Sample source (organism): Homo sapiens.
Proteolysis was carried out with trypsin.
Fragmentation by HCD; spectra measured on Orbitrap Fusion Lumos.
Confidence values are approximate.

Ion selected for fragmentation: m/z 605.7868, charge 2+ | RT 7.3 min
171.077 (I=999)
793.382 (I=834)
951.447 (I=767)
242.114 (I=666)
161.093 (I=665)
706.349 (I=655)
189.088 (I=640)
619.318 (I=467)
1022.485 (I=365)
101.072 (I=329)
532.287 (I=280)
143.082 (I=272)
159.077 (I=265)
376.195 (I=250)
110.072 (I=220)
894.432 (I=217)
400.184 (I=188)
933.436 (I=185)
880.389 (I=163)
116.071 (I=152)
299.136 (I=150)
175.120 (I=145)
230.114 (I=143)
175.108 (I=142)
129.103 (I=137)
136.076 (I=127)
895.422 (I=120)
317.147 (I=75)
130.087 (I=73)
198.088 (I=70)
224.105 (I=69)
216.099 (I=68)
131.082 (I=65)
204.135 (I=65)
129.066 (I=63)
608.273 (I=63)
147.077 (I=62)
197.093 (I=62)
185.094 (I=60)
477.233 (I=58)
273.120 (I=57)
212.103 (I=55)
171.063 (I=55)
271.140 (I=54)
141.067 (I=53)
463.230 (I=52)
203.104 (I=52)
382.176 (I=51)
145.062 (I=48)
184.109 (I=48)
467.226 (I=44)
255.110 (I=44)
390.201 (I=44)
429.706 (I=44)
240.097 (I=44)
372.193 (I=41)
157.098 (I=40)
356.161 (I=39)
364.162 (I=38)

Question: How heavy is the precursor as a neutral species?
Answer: 1209.559 Da, calculated as (m/z − 1.00728) × 2.

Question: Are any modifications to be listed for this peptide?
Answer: No, there is none to report.

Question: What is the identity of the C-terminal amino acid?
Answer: Arginine, R.

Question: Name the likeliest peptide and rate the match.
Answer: TSAGTSSSGVSNR
Probability: 0.99

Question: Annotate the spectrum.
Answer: internal AG-CO = 101.07, internal AG = 129.07, internal GV-CO = 129.10, internal SA-CO = 131.08, internal SA-H2O = 141.07, internal SG = 145.06, internal GV = 157.10, internal SA = 159.08, a2 = 161.09, b2-H2O = 171.08, y1 = 175.12, b2 = 189.09, internal SAG-H2O = 198.09, internal AGT-H2O = 212.10, internal SAG = 216.10, internal AGT = 230.11, b3-H2O = 242.11, b4-H2O = 299.14, b4 = 317.15, y3 = 376.20, b5-H2O = 400.18, y10-H2O 2+ = 467.23, y5 = 532.29, y6 = 619.32, y7 = 706.35, y8 = 793.38, y9 = 894.43, y10-H2O = 933.44, y10 = 951.45, y11 = 1022.49

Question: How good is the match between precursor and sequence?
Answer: Calc. m/z 605.7866, error +0.4 ppm.

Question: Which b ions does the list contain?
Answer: b2 and b4.

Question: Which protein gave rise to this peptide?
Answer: Histone-lysine N-methyltransferase 2A (KMT2A, Q03164), residues 722 to 734.